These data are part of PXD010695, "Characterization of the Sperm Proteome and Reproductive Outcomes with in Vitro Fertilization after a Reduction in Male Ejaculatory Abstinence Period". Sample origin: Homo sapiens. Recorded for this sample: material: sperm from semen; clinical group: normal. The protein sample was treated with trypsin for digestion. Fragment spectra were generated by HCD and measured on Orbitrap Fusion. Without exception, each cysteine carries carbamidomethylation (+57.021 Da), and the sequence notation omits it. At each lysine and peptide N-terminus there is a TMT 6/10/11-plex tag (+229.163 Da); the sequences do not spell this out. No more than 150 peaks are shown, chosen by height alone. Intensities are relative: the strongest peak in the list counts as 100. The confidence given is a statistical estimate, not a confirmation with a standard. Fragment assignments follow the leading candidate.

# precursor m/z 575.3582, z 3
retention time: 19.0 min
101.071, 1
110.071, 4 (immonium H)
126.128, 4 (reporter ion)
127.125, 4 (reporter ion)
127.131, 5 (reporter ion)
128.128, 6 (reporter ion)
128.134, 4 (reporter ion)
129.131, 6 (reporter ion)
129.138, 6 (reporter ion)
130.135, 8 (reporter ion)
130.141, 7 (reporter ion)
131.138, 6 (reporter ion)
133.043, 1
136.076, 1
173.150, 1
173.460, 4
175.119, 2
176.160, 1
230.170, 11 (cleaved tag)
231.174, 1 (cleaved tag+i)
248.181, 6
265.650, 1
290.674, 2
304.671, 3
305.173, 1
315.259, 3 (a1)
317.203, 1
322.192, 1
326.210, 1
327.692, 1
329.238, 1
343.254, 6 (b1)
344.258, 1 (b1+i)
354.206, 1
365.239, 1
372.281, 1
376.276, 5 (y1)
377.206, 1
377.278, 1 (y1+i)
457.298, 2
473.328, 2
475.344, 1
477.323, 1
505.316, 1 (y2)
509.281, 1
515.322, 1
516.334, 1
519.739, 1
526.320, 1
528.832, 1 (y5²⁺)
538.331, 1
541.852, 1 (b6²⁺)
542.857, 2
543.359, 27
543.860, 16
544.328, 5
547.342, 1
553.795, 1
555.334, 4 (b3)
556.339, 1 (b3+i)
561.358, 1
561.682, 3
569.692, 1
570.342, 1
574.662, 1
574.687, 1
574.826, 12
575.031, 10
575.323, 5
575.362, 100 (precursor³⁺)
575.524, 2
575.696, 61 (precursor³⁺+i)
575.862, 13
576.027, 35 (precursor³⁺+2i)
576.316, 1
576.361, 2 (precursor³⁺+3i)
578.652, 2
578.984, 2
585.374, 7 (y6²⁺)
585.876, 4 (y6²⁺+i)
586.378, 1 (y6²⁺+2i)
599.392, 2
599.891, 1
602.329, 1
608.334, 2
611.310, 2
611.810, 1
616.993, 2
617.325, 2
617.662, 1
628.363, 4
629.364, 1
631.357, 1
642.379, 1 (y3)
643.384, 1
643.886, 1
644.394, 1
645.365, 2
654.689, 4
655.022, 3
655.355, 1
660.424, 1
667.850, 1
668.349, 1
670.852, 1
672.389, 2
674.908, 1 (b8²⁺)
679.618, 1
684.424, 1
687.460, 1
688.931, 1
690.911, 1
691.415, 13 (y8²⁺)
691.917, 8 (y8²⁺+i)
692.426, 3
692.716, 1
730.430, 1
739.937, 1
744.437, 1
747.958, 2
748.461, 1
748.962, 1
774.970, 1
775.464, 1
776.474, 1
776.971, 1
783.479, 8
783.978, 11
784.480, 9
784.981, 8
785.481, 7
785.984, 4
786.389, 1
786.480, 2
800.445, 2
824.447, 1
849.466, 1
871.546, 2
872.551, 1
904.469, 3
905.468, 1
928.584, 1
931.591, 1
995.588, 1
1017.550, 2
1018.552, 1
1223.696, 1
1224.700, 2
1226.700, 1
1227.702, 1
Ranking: {"LPN[+0.9840]LGKHEK": "98%"}
PTMs: deamidation on N3
Calculated monoisotopic mass: 1723.0601 Da
Mass error: -4.2 ppm
Cleavages seen: 6 of 8
From protein: Creatine kinase B-type (CKB, P12277)
Position in protein: 299-307
Taxon: Homo sapiens